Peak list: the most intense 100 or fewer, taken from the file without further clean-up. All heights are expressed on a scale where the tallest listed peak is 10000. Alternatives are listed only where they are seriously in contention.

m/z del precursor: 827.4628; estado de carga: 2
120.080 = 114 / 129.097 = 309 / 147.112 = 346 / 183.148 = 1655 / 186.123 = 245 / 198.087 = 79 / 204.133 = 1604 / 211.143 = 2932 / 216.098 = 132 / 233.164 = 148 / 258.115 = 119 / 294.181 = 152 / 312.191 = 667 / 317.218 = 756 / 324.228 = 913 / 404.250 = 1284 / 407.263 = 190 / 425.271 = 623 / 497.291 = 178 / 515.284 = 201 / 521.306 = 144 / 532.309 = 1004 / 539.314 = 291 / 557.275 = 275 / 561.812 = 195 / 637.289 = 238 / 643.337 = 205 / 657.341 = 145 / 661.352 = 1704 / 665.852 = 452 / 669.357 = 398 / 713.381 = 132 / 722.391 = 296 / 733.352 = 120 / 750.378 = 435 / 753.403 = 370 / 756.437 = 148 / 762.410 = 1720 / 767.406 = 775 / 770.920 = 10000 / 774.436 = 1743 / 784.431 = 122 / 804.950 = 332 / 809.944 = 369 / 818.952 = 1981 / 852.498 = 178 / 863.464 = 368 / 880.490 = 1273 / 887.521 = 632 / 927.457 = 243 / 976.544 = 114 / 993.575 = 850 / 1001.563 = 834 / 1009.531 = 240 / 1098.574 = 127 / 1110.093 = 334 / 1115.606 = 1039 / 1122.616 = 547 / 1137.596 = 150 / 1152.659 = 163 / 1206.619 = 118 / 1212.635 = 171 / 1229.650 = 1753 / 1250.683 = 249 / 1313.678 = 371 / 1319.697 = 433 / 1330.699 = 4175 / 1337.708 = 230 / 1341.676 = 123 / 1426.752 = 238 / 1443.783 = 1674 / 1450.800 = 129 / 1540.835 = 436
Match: IPLTNSNIIDQQLGK (confidence 0.45) / IPLTSNNIIDQQLGK (confidence 0.25)
The peaks leave doubt about the order of one residue pair.
Observed mass: 1652.911 Da
Fragment assignments (top candidate):
  147.11 y_1
  204.13 y_2
  317.22 y_3
  1115.61 y_10
  1229.65 y_11
  1330.70 y_12
  665.85 y_12(2+)
  1443.78 y_13
  722.39 y_13(2+)
  1540.84 y_14
  770.92 y_14(2+)
  211.14 b_2
  324.23 b_3
  425.27 b_4
  539.31 b_5
  1337.71 b_12
  1450.80 b_13
  186.12 y_2-H2O
  784.43 y_7-NH3
  1098.57 y_10-NH3
  1212.64 y_11-NH3
  1313.68 y_12-NH3
  657.34 y_12-NH3(2+)
  1426.75 y_13-NH3
  713.38 y_13-H2O(2+)
  762.41 y_14-NH3(2+)
  407.26 b_4-H2O
  521.31 b_5-H2O
  1319.70 b_12-H2O
  183.15 a_2
  818.95 prec-NH3(2+)
  198.09 internal TN-H2O
  216.10 internal TN
  294.18 internal PLT-H2O
  312.19 internal PLT

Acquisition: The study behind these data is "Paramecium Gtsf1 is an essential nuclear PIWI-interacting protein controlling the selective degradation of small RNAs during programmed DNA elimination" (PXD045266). The sample derives from Paramecium triaurelia. Digested with trypsin. Instrument of acquisition: LTQ Orbitrap Elite.